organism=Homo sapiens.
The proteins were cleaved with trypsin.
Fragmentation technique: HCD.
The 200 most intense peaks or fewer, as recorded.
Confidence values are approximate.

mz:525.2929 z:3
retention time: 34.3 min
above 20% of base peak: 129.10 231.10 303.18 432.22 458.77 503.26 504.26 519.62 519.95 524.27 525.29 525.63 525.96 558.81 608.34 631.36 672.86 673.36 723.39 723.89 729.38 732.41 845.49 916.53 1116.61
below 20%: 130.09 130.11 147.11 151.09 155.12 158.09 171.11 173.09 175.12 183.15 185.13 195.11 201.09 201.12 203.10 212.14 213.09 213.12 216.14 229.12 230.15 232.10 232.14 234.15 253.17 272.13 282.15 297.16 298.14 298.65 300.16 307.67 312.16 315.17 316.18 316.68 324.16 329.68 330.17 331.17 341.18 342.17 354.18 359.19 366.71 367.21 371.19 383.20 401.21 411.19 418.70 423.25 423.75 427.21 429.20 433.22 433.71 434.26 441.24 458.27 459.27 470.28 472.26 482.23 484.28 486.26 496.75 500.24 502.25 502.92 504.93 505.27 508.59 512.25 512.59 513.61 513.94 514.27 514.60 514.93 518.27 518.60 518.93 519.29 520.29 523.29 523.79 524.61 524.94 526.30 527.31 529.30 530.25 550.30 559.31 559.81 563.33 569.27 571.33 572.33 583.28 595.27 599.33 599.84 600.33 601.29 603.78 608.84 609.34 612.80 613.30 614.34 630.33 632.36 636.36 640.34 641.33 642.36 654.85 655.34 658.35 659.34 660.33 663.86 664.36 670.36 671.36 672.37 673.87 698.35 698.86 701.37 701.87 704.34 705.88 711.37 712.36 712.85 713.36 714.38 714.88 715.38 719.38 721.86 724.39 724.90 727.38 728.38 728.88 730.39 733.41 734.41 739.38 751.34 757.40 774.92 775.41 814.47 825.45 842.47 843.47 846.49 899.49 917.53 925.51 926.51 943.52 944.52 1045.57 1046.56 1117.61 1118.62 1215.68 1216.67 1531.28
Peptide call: KTEVAEALTKAEAGR (firm)
Mods: none
Elemental formula: C66H116N20O24
Matched intensity: 76%
Backbone bonds with an ion: 14 of 14
Source protein: Putative ciliary rootlet coiled-coil protein-like 1 protein (CROCCP2, Q86T23)
Location: 6-20
Observed mass: 1572.857 Da
Peaks accounted for: 158.09: y_1-NH3; 171.11: internal VA; 173.09: internal AE-CO; 175.12: y_1; 185.13: internal AL; 201.09: internal AE; 201.12: internal EV-CO; 203.10: internal TE-CO; 212.14: b_2-H2O; 213.09: internal TE-H2O; 213.12: b_2-NH3; 229.12: internal EV; 230.15: b_2; 231.10: internal TE; 232.10: internal TE iso1; 232.14: y_2; 272.13: internal AEA; 282.15: internal EVA-H2O; 300.16: internal EVA; 303.18: y_3; 307.67: y_6-NH3++; 312.16: internal TEV-H2O; 316.18: y_6++; 316.68: y_6++ iso1; 329.68: b_6++; 330.17: internal TEV; 331.17: internal TEV iso1; 341.18: b_3-H2O; 342.17: b_3-NH3; 359.19: b_3; 366.71: y_7++; 367.21: y_7++ iso1; 371.19: internal VAEA; 401.21: internal TEVA; 423.25: y_8++; 423.75: y_8++ iso1; 429.20: internal EVAE; 432.22: y_4; 433.22: y_4 iso1; 441.24: b_4-NH3; 458.27: b_4; 458.77: y_9++; 459.27: y_9++ iso1; 472.26: b_9++; 503.26: y_5; 504.26: y_5 iso1; 505.27: y_5 iso2; 519.29: p-H2O+++; 519.62: p-NH3+++; 519.95: p-NH3+++ iso1; 520.29: p-NH3+++ iso2; 523.29: y_10++; 523.79: y_10++ iso1; 525.29: p+++; 525.63: p+++ iso1; 525.96: p+++ iso2; 526.30: p+++ iso3; 527.31: b_10-H2O++; 529.30: b_5; 550.30: y_11-NH3++; 558.81: y_11++; 559.31: y_11++ iso1; 559.81: y_11++ iso2; 608.34: y_12++; 608.84: y_12++ iso1; 609.34: y_12++ iso2; 631.36: y_6; 632.36: y_6 iso1; 640.34: b_6-H2O; 658.35: b_6; 659.34: b_6 iso1; 663.86: y_13-H2O++; 664.36: y_13-H2O++ iso1; 672.86: y_13++; 673.36: y_13++ iso1; 673.87: y_13++ iso2; 711.37: b_7-H2O; 712.36: b_7-NH3; 713.36: b_7-NH3 iso1; 723.39: y_14++; 723.89: y_14++ iso1; 724.39: y_14++ iso2; 729.38: b_7; 730.39: b_7 iso1; 732.41: y_7; 733.41: y_7 iso1; 734.41: y_7 iso2; 814.47: a_8; 825.45: b_8-NH3; 842.47: b_8; 843.47: b_8 iso1; 845.49: y_8; 846.49: y_8 iso1; 899.49: y_9-NH3; 916.53: y_9; 917.53: y_9 iso1; 925.51: b_9-H2O; 926.51: b_9-H2O iso1; 943.52: b_9; 944.52: b_9 iso1; 1045.57: y_10; 1116.61: y_11; 1117.61: y_11 iso1; 1118.62: y_11 iso2; 1215.68: y_12; 1216.67: y_12 iso1